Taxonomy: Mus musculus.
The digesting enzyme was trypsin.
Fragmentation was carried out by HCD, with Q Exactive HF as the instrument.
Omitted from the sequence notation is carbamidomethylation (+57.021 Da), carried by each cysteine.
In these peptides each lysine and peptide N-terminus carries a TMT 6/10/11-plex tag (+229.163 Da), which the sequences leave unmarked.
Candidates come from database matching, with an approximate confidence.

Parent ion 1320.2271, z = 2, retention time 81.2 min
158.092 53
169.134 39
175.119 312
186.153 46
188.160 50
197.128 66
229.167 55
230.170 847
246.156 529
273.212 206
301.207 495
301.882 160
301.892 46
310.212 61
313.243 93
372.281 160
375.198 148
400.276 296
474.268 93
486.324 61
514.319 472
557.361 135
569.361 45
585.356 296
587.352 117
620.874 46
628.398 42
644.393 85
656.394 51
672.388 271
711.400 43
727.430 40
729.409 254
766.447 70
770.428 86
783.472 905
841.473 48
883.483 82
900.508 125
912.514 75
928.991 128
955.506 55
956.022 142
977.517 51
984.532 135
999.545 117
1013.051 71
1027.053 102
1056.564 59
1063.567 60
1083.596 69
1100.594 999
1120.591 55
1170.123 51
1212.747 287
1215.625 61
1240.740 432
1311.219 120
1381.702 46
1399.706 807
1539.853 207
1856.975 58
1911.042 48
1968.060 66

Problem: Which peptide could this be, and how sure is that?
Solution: AVNASGPGKPSDTSEPVLVEAR
P(correct): 0.99

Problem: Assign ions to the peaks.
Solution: 175.119 y1; 246.156 y2; 375.198 y3; 474.268 y4; 587.352 y5; 783.472 y7; 912.514 y8; 999.545 y9; 1100.594 y10; 1215.625 y11; 1399.706 y13; 1911.042 y16; 956.022 y16^2; 1968.060 y17; 984.532 y17^2; 1063.567 y19^2; 1120.591 y20^2; 1170.123 y21^2; 301.207 b1; 400.276 b2; 514.319 b3; 585.356 b4; 672.388 b5; 729.409 b6; 883.483 b8; 1240.740 b9; 1539.853 b12; 770.428 b12^2; 1856.975 b15; 928.991 b15^2; 977.517 b16^2; 1027.053 b17^2; 1083.596 b18^2; 158.092 y1-NH3; 766.447 y7-NH3; 1381.702 y13-H2O; 711.400 b6-H2O; 273.212 a1; 372.281 a2; 486.324 a3; 557.361 a4; 644.393 a5; 1212.747 a9; 1311.219 parent-H2O^2; 169.134 PV-CO internal; 197.128 PV internal; 310.212 PVL internal; 569.361 GPGK internal; 230.170 whole tag